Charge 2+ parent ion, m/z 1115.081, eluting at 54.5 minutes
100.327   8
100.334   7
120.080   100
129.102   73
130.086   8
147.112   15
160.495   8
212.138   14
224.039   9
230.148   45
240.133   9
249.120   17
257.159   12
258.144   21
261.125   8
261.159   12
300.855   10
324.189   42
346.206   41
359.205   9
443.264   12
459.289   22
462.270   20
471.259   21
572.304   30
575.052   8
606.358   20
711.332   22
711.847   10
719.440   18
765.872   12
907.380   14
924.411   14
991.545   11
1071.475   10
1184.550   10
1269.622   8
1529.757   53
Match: [Gln->pyro-Glu]-QVLFTKPYYDNSALFIAQK (prob. 99%)
Modifications: cyclisation to pyroglutamate on the N-terminus; Monoisotopic mass: 2228.1518 Da; Intensity explained: 78%; Bond coverage: 10 of 18; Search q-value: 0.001; Observed mass: 2228.147 Da; Residues the ladder does not order: Q1-L3, P7-D10, N11-A13, A17-Q18
Peak annotations: F immonium = 120.080; y1-H2O = 129.102; y1-NH3 = 130.086; y1 = 147.112; int(TK-H2O) = 212.138; int(TK) = 230.148; int(FT) = 249.120; y2-H2O = 257.159; y2-NH3 = 258.144; int(LF) = 261.159; b3 = 324.189; y3 = 346.206; a4 = 443.264; y4 = 459.289; b4 = 471.259; b5 = 572.304; y5 = 606.358; b12-H2O²⁺ = 711.332; y6 = 719.440; y9 = 991.545; y13 = 1529.757

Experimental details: Cleaved with trypsin. Tandem mass spectra were obtained on Q Exactive HF.